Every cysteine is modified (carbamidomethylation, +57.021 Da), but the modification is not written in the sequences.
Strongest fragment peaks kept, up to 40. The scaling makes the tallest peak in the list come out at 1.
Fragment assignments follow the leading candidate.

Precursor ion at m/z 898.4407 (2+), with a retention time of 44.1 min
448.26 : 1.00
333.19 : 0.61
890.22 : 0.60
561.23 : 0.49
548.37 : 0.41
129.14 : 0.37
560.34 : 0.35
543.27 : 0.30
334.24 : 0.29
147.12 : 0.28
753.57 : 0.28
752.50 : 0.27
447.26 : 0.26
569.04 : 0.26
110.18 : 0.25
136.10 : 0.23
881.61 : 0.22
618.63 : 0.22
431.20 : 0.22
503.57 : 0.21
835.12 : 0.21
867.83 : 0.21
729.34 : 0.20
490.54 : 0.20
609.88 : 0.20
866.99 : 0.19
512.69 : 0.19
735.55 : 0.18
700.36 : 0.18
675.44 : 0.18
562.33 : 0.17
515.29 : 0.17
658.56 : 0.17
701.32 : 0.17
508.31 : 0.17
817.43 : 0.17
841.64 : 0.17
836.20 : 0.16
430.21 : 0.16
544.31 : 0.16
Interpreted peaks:
| m/z | ion |
|---|---|
| 147.12 | y1 +K |
| 333.19 | y3 +GE |
| 447.26 | y4 +N |
| 560.34 | y5 +I |
| 729.34 | b7 |
| 675.44 | b13^2 |
| 129.14 | y1-H2O |
| 430.21 | y4-NH3 |
| 543.27 | y5-NH3 |
| 110.18 | imm. H |
Peptide call: YQ[Deamidated]GGHNAGHTLVINGEK
Estimated confidence: 0.75
Runners-up: YQGGHN[Deamidated]AGHTLVINGEK [0.15]

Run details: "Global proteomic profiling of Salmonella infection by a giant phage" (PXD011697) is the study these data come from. In terms of species, the sample is from Salmonella phage SPN3US. Sample details: material: cells; medium: M9CA medium with glucose. Proteins were digested with trypsin. Spectra from Orbitrap Fusion Lumos. Fragment masses are of low resolution, good to about 0.5 m/z.